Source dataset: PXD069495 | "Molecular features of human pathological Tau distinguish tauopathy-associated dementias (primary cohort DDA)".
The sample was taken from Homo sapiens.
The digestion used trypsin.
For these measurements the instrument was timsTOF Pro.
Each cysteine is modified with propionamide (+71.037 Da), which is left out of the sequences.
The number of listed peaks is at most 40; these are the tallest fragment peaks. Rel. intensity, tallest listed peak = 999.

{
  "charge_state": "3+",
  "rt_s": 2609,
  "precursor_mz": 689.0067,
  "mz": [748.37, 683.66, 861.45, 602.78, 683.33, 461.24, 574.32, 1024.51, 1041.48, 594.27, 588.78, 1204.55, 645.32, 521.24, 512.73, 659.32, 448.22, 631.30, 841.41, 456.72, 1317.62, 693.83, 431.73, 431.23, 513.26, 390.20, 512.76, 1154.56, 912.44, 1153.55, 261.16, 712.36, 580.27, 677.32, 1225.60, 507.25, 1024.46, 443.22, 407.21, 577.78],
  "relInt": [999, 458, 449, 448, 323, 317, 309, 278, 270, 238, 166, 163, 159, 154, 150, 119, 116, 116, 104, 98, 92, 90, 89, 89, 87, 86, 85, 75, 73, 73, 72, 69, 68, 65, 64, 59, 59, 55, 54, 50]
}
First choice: unassigned
Precursor neutral mass: 2063.998 Da